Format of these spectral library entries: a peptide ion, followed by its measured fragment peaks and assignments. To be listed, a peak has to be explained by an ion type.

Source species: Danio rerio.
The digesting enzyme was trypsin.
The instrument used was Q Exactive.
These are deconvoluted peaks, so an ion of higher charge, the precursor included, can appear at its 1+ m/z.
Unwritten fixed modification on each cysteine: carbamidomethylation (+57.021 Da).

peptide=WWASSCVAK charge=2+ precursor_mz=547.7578
129.102	57 (y1-18)
130.086	15 (y1-17)
133.043	6 (C(cam) immonium)
147.113	27 (y1)
159.091	100 (W immonium)
200.139	8 (y2-18)
201.122	3 (y2-17)
218.150	19 (y2)
317.218	8 (y3)
345.171	29 (a2)
347.137	3 (int. SCV)
373.165	12 (b2)
406.138	5 (int. ASSC)
564.282	9 (y5)
651.314	30 (y6)
722.348	95 (y7)
908.425	30 (y8)
Conf.: high

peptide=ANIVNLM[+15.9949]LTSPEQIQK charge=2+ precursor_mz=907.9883
101.071	11 (Q immonium)
129.102	33 (y1-18)
130.086	13 (y1-17)
147.113	23 (y1)
158.093	4 (a2)
169.061	8 (b2-17)
185.092	8 (int. SP)
185.165	8 (int. IV-28)
186.087	100 (b2)
200.139	6 (int. NI-28)
213.159	8 (int. IV)
214.119	5 (int. VN)
228.134	11 (int. NI)
242.149	8 (int. QI)
257.161	5 (y2-18)
258.145	13 (y2-17)
261.126	5 (int. LM[+15.9949])
271.176	17 (a3)
275.171	11 (y2)
299.171	69 (b3)
327.204	10 (int. NIV)
355.161	12 (int. PEQ)
375.170	7 (int. NLM[+15.9949])
388.256	7 (y3)
398.240	8 (b4)
495.257	11 (b5-17)
512.283	5 (b5)
516.315	5 (y4)
625.363	5 (b6)
742.406	41 (y6)
755.376	7 (b7-17)
829.440	35 (y7)
930.489	34 (y8)
1043.577	14 (y9)
1126.603	5 (y10-64)
1190.604	22 (y10)
Conf.: high

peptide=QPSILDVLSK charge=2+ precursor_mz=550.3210
101.072	13 (a1)
129.102	100 (y1-18)
130.086	57 (y1-17)
147.113	85 (y1)
208.108	40 (b2-18)
209.092	43 (b2-17)
216.135	21 (y2-18)
234.145	79 (y2)
328.188	18 (int. LDV)
347.228	30 (y3)
409.210	19 (b4-17)
446.300	23 (y4)
561.325	46 (y5)
636.333	54 (b6-18)
674.407	90 (y6)
735.405	37 (b7-18)
848.480	32 (b8-18)
874.522	43 (y8)
935.519	13 (b9-18)
Conf.: high